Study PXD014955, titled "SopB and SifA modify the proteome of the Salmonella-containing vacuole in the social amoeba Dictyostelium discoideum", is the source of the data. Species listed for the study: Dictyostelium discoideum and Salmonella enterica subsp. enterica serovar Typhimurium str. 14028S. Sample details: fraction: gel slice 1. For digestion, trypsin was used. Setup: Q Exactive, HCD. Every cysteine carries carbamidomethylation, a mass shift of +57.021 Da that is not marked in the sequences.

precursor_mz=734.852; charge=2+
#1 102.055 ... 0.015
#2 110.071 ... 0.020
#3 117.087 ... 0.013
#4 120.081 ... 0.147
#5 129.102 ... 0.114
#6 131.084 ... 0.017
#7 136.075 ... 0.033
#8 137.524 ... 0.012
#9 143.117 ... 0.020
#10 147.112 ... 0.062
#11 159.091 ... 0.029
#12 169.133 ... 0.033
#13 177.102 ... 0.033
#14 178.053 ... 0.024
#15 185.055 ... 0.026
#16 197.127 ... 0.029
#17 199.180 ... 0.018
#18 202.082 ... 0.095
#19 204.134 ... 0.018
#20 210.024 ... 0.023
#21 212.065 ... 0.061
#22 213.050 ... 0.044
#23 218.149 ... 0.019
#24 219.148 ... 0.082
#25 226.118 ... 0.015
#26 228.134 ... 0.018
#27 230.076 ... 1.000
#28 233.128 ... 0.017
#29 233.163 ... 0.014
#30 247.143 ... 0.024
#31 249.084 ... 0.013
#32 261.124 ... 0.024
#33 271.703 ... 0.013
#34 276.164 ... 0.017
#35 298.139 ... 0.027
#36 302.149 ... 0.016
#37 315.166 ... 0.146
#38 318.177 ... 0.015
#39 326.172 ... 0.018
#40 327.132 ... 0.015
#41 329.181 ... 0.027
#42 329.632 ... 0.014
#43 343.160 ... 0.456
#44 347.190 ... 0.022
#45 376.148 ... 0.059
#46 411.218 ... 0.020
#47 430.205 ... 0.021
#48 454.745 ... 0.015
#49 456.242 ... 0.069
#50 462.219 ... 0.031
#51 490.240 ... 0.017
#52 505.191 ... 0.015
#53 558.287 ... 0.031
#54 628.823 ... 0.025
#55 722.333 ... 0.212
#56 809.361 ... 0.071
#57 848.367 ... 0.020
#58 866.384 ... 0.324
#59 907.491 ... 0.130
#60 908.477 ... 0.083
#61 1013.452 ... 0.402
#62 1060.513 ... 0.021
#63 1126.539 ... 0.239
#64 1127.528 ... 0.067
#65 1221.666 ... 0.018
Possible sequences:
- DNILFGSPYDEAK	firm
PTMs: none; Formula: C66H97N15O23; Monoisotopic mass: 1467.6882 Da; Cleavages seen: 10 of 12; From protein: ABC transporter C family member 3 (abcC3, Q54JR2); Protein positions: 520-532; Taxon: Dictyostelium discoideum; Measured neutral mass: 1467.689 Da
Assignments:
imm E	102.055
imm F	120.081
y(1)-H2O	129.102
imm Y	136.075
y(1)	147.112
a(2)	202.082
b(2)-H2O	212.065
b(2)-NH3	213.050
y(2)	218.149
NI internal	228.134
b(2)	230.076
PY-CO internal	233.128
PY internal	261.124
a(3)	315.166
LFG internal	318.177
y(3)-H2O	329.181
b(3)	343.160
y(3)	347.190
PYD internal	376.148
b(4)	456.242
y(4)	462.219
PYDE internal	505.191
y(6)	722.333
y(7)	809.361
y(8)-H2O	848.367
y(8)	866.384
y(9)	1013.452
y(10)	1126.539